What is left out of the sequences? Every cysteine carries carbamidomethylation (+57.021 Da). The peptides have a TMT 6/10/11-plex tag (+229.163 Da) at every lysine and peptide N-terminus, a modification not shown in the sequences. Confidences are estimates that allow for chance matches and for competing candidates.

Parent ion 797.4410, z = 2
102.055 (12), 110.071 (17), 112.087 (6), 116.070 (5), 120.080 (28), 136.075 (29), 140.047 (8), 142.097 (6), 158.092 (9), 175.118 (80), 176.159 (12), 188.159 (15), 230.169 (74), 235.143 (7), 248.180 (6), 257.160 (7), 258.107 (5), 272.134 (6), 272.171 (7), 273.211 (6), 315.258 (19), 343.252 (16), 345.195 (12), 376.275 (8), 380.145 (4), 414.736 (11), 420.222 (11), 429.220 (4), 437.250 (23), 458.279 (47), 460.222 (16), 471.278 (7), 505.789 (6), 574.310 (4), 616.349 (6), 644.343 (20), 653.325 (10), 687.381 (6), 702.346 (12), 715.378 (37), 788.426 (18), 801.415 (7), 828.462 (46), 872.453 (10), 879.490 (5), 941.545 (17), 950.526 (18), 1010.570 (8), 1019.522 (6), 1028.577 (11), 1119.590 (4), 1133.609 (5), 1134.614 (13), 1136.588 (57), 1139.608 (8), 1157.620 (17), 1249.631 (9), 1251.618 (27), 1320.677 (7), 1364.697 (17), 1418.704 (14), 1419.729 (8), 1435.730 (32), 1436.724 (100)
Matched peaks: y1 +R = 175.118 | y3 +YV = 437.250 | y5 +SE = 653.325 | y7 +II = 879.490 | y8 +A = 950.526 | y10 +GE = 1136.588 | y11 +D = 1251.618 | b1 +L = 343.252 | b2 +D = 458.279 | b4 +GE = 644.343 | b5 +A = 715.378 | b6 +I = 828.462 | b7 +I = 941.545 | b8 +S = 1028.577 | b9 +E = 1157.620 | b10 +Y = 1320.677 | y1-NH3 = 158.092 | y2-NH3 = 257.160 | y3-NH3 = 420.222 | b8-H2O = 1010.570 | b9-H2O = 1139.608 | a1 = 315.258 | a4 = 616.349 | a5 = 687.381 | prec-H2O++ = 788.426 | internal-GEA = 258.107 | internal-SEY = 380.145 | E immonium = 102.055 | R-NH3 immonium = 112.087 | Y immonium = 136.075 | cleaved tag = 230.169
Interpretation: LDGEAIISEYVR
How sure: 99%
Not ruled out: n/a
Modified residues: only the fixed ones; Formula: C68[13C]4H117N16[15N]O23; Bond coverage: 10 of 11; Measured neutral mass: 1592.867 Da

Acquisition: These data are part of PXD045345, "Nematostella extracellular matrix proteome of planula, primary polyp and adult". Taxon: Nematostella vectensis. Recorded for this sample: material: decellularized mesoglea (extracellular matrix). Protein digestion was performed with trypsin. Note that the instrument was Q Exactive.